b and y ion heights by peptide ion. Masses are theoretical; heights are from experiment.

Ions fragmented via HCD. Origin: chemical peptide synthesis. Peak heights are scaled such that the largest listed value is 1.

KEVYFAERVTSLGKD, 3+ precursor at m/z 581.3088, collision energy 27
<pre>
262.140 0.11 <y2>
319.161 0.11 <y3>
611.825 0.11 <y11(2+)>
655.841 0.22 <b11(2+)>
693.357 0.44 <y12(2+)>
712.383 0.33 <b12(2+)>
740.893 0.67 <b13(2+)>
742.891 0.78 <y13(2+)>
807.412 1.00 <y14(2+)>
</pre>

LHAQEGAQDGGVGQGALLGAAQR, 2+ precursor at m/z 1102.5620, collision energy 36
<pre>
175.119 0.14 <y1>
251.150 1.00 <b2>
303.178 0.03 <y2>
322.187 0.50 <b3>
374.215 0.11 <y3>
445.252 0.07 <y4>
450.246 0.09 <b4>
502.273 0.27 <y5>
579.289 0.11 <b5>
615.357 0.18 <y6>
636.310 0.04 <b6>
707.347 0.09 <b7>
728.441 0.13 <y7>
799.478 0.07 <y8>
856.500 0.22 <y9>
950.433 0.08 <b9>
984.559 0.07 <y10>
1041.580 0.38 <y11>
1046.020 0.04 <y22(2+)>
1140.648 0.09 <y12>
1197.670 0.11 <y13>
1220.565 0.03 <b13>
1254.691 0.81 <y14>
1369.718 0.26 <y15>
1497.777 0.13 <y16>
1568.814 0.08 <y17>
1625.835 0.25 <y18>
1754.878 0.14 <y19>
1953.974 0.11 <y21>
</pre>

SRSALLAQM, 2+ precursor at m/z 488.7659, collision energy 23
<pre>
150.058 0.43 <y1>
244.140 0.01 <b2>
278.117 0.36 <y2>
314.692 0.09 <b6(2+)>
349.154 0.16 <y3>
350.211 0.58 <b7(2+)>
402.210 0.03 <b4>
414.240 0.26 <b8(2+)>
462.238 0.05 <y4>
515.294 0.28 <b5>
628.378 1.00 <b6>
699.415 0.93 <b7>
827.473 0.58 <b8>
</pre>

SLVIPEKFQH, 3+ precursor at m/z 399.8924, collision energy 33
<pre>
156.077 0.48 <y1>
201.123 0.27 <b2>
284.135 0.09 <y2>
300.192 0.04 <b3>
344.674 0.01 <y5(2+)>
393.201 1.00 <y6(2+)>
431.204 0.21 <y3>
449.743 0.05 <y7(2+)>
559.299 0.29 <y4>
688.341 0.21 <y5>
785.394 0.58 <y6>
898.478 0.01 <y7>
</pre>

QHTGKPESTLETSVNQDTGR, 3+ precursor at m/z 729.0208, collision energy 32
<pre>
175.119 0.06 <y1>
232.140 0.03 <y2>
266.125 0.13 <b2>
333.188 0.36 <y3>
424.194 0.04 <b4>
448.215 0.18 <y4>
576.274 0.21 <y5>
604.799 0.06 <b11(2+)>
690.317 1.00 <y6>
789.385 0.46 <y7>
817.387 0.04 <y15(2+)>
876.417 0.64 <y8>
960.469 0.19 <y18(2+)>
977.465 0.84 <y9>
1106.507 0.55 <y10>
1219.591 0.15 <y11>
1633.766 0.04 <y15>
</pre>

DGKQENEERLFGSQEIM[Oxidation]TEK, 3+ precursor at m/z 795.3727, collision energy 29
<pre>
147.113 0.50 <y1>
276.155 0.25 <y2>
301.151 0.31 <b3>
377.203 0.44 <y3>
429.209 0.44 <b4>
524.238 0.25 <y4>
543.744 0.19 <b9(2+)>
558.252 0.19 <b5>
600.286 0.19 <b10(2+)>
637.323 0.12 <y5>
673.820 0.19 <b11(2+)>
727.869 0.12 <y12(2+)>
745.847 0.12 <b13(2+)>
766.365 0.19 <y6>
792.390 0.25 <y13(2+)>
801.337 0.12 <b7>
809.876 0.12 <b14(2+)>
856.912 0.19 <y14(2+)>
874.398 0.50 <b15(2+)>
894.424 0.06 <y7>
913.933 0.50 <y15(2+)>
930.940 0.12 <b16(2+)>
978.454 0.88 <y16(2+)>
1004.457 0.06 <b17(2+)>
1038.477 0.25 <y9>
1042.484 1.00 <y17(2+)>
1119.503 0.06 <b19(2+)>
1185.546 0.06 <y10>
1199.565 0.12 <b10>
</pre>

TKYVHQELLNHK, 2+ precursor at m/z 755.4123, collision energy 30
<pre>
230.150 0.42 <b2>
284.172 0.18 <y2>
393.213 0.30 <b3>
398.215 0.18 <y3>
492.282 0.34 <b4>
509.775 0.34 <y8(2+)>
559.309 0.09 <y9(2+)>
629.341 0.43 <b5>
640.841 0.73 <y10(2+)>
682.359 0.37 <b11(2+)>
881.484 0.43 <y7>
1018.543 1.00 <y8>
1112.610 0.11 <b9>
1117.611 0.48 <y9>
1226.653 0.45 <b10>
1280.675 0.38 <y10>
</pre>

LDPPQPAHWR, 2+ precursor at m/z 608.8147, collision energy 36
<pre>
175.119 0.32 <y1>
229.118 0.02 <b2>
333.677 0.06 <y5(2+)>
361.198 0.03 <y2>
423.224 0.03 <b4>
428.719 0.06 <b8(2+)>
446.233 0.24 <y7(2+)>
494.759 0.72 <y8(2+)>
498.257 0.02 <y3>
569.294 0.02 <y4>
666.347 1.00 <y5>
794.406 0.11 <y6>
891.458 0.46 <y7>
988.511 0.14 <y8>
</pre>